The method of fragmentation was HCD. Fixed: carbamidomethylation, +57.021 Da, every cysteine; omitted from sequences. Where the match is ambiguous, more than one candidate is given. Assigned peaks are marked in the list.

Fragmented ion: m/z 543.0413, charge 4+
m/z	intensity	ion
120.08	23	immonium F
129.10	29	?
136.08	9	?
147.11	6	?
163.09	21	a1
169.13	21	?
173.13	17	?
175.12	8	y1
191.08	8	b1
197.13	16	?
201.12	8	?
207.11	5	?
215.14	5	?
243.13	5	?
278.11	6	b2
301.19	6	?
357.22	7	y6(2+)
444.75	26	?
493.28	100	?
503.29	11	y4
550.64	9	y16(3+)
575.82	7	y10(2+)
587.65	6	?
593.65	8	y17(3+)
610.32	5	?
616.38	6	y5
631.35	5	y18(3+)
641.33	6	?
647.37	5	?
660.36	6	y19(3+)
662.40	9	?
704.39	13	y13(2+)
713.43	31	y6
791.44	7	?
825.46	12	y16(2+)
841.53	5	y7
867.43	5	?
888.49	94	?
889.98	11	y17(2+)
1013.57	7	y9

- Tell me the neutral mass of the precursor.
  Result 2168.136 Da; calc: (m/z − 1.00728) × 4.

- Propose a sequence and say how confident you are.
  (carb)-FSLEGGKGSLHGDKPLTINR
Confidence: high, 99%
Not ruled out: none

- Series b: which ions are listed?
  b1 and b2.

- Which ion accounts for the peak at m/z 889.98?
  The peak at m/z 889.98 belongs to y17(2+), i.e. the last 17 residues (EGGKGSLHGDKPLTINR), charge 2+.

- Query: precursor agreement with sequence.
  Compared with the calculated m/z (543.0407), the error amounts to +1.0 ppm.